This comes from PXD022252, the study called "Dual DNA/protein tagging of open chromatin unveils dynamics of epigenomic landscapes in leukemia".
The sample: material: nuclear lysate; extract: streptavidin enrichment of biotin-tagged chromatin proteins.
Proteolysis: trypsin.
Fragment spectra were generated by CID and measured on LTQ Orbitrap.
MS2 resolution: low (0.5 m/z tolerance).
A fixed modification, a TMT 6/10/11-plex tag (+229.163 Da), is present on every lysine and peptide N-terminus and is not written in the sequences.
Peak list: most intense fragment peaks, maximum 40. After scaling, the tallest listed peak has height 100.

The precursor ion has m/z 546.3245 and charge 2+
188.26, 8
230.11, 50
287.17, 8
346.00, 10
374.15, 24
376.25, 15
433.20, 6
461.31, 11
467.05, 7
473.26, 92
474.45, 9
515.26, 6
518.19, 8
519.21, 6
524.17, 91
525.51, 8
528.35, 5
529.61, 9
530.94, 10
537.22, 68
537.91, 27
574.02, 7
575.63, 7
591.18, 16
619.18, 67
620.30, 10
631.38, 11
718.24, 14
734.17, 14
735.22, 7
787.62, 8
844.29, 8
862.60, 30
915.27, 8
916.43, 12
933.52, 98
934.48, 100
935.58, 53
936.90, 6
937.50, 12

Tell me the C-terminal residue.
Lysine, written K.

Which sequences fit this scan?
{"GSSGTPK": 0.99}

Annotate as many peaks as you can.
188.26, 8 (unassigned)
230.11, 50 (unassigned)
287.17, 8 (b1)
346.00, 10 (unassigned)
374.15, 24 (b2)
376.25, 15 (y1)
433.20, 6 (a3)
461.31, 11 (b3)
467.05, 7 (unassigned)
473.26, 92 (y2)
474.45, 9 (y2 13C)
515.26, 6 (unassigned)
518.19, 8 (b4)
519.21, 6 (unassigned)
524.17, 91 (unassigned)
525.51, 8 (unassigned)
528.35, 5 (unassigned)
529.61, 9 (unassigned)
530.94, 10 (unassigned)
537.22, 68 (parent-H2O++)
537.91, 27 (unassigned)
574.02, 7 (unassigned)
575.63, 7 (unassigned)
591.18, 16 (unassigned)
619.18, 67 (b5)
620.30, 10 (b5 13C)
631.38, 11 (y4)
718.24, 14 (y5)
734.17, 14 (unassigned)
735.22, 7 (unassigned)
787.62, 8 (unassigned)
844.29, 8 (unassigned)
862.60, 30 (unassigned)
915.27, 8 (unassigned)
916.43, 12 (unassigned)
933.52, 98 (unassigned)
934.48, 100 (unassigned)
935.58, 53 (unassigned)
936.90, 6 (unassigned)
937.50, 12 (unassigned)

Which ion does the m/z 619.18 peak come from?
The peak at m/z 619.18 is the ion b5, which here means the first 5 residues (GSSGT), charge 1+.

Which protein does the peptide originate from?
Cap-specific mRNA (nucleoside-2'-O-)-methyltransferase 1 (CMTR1, Q8N1G2), residues 726 to 732.

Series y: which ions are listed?
y1, y2, y4 and y5.